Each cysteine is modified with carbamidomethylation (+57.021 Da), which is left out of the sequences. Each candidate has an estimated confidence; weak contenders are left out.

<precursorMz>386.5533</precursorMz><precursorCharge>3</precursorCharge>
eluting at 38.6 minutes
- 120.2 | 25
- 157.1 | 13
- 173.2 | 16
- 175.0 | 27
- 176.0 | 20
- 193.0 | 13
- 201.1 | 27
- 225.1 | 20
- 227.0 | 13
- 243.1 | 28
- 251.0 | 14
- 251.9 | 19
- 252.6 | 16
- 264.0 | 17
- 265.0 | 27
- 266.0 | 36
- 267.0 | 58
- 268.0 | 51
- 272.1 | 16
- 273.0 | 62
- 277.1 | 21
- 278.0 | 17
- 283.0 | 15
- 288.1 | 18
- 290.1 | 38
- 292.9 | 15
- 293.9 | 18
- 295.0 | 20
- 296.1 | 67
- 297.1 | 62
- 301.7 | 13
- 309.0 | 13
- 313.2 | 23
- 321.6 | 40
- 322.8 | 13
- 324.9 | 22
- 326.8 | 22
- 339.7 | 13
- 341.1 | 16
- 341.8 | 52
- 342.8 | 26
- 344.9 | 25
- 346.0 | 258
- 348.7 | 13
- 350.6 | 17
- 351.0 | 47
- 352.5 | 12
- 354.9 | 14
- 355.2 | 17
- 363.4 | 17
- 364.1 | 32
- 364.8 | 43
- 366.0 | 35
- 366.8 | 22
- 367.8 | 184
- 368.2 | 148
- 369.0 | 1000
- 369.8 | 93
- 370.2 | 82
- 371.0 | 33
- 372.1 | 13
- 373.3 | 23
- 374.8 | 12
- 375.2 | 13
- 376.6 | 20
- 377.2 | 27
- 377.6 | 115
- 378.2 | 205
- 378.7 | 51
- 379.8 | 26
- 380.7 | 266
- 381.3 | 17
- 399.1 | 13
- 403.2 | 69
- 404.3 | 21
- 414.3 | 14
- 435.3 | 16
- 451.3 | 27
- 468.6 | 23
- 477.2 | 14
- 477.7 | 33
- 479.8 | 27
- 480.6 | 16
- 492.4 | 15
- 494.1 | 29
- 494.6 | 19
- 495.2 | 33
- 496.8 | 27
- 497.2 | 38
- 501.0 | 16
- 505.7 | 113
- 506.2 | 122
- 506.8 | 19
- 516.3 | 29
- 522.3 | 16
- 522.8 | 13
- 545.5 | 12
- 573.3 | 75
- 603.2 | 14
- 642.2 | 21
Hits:
- FGRPPSLIDR - confident
Molecular formula: C52H84N16O14
Theoretical neutral mass: 1156.6353 Da
Backbone bonds with an ion: 5 of 9
Peak annotations:
  175.0 y_1
  290.1 y_2
  403.2 y_3
  516.3 y_4
  506.2 y_9(2+)
  378.2 b_7(2+)
  369.0 b_7-18(2+)
  380.7 precursor-18(3+)
  404.3 y_3 isotope

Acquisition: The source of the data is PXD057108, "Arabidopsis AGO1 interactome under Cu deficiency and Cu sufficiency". The sample is from Arabidopsis thaliana. The proteins underwent trypsin digestion. How were the spectra acquired? On Orbitrap Fusion, using CID. Low-resolution MS/MS; allow 0.5 m/z on fragment masses.